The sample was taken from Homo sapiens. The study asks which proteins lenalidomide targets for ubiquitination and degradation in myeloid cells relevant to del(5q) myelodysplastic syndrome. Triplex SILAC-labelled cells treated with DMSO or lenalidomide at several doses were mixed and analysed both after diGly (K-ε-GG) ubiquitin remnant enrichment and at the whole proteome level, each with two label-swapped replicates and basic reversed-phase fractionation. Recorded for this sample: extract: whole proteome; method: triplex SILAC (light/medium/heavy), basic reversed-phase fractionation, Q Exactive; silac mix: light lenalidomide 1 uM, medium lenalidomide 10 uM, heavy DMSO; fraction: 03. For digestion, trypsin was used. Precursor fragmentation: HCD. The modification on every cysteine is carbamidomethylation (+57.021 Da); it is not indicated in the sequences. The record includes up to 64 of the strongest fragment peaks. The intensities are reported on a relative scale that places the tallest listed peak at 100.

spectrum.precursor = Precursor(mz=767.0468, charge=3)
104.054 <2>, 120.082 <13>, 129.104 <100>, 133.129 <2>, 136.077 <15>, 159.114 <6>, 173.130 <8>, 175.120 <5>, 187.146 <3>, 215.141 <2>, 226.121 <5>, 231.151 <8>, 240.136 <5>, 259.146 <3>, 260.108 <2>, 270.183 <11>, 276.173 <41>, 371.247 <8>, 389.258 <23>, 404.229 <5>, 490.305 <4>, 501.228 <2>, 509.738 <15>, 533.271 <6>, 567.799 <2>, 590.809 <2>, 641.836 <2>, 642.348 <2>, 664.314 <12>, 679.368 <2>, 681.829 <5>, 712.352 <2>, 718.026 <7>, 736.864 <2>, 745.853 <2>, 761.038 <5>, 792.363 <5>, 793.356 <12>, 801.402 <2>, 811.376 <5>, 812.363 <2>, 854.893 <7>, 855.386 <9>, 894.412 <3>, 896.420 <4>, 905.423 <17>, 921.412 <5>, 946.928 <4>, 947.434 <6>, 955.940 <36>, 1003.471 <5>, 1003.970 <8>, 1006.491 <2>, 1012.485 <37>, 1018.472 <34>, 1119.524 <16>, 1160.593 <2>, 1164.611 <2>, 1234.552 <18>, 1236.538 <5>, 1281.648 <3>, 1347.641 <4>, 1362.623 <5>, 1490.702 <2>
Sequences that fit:
1. FKITTSMQKDTPQEMEQTR, 99%
Calculated mass: 2298.0984 Da
Mass error: +8.8 ppm
Matched intensity: 65%
Bond coverage: 18 of 18
Source protein: Cullin-2 (CUL2, Q13617)
Protein positions: 651-669
Species: Homo sapiens
Observed mass: 2298.119 Da
Order taken from the database: none
Fragment assignments:
imm. M	104.054
imm. F	120.082
y1	175.120
internal-IT-CO	187.146
internal-IT	215.141
internal-PQ	226.121
b2-NH3	259.146
internal-MQ	260.108
b2	276.173
b3-H2O	371.247
b3	389.258
y3	404.229
b4	490.305
y8-NH3 2+	501.228
y8 2+	509.738
y4	533.271
b10 2+	590.809
y5	664.314
y11 2+	681.829
y18 3+	718.026
y12 2+	745.853
precursor-H2O 3+	761.038
y6	793.356
y13 2+	811.376
y14 2+	854.893
y15-H2O 2+	896.420
y15 2+	905.423
y7	921.412
y16-H2O 2+	946.928
y16-NH3 2+	947.434
y16 2+	955.940
b17-H2O 2+	1003.471
b17-NH3 2+	1003.970
b17 2+	1012.485
y8	1018.472
y9	1119.524
y10	1234.552
b11	1281.648
y12	1490.702